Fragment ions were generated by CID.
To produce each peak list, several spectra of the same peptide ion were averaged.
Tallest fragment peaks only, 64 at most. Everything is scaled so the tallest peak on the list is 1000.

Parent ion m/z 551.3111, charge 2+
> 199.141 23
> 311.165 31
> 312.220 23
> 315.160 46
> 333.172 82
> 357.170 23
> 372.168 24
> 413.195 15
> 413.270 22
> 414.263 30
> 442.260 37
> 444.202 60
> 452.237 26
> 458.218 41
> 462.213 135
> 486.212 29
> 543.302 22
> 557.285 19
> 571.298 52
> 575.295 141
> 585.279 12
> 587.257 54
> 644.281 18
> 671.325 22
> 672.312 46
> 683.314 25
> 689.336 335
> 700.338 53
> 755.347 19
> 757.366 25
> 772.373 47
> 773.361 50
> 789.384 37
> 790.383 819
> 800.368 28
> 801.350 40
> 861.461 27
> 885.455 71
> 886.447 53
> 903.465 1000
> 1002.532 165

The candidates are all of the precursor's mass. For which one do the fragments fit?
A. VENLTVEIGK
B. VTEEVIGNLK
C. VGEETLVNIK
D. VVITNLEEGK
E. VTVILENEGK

Option D, VVITNLEEGK.

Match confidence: 0.99
Peaks accounted for: y3 333.172, y4 462.213, y5 575.295, y6 689.336, y7 790.383, y8 903.465, y8^2 452.237, y9 1002.532, b2 199.141, b3 312.220, b4 413.270, y3-H2O 315.160, y4-H2O 444.202, y5-H2O 557.285, y6-H2O 671.325, y6-NH3 672.312, y7-H2O 772.373, y7-NH3 773.361, y8-H2O 885.455, internal NLE 357.170, internal LEE 372.168, internal ITNL 442.260, internal TNLE 458.218, internal NLEE 486.212, y8-H2O iso1 886.447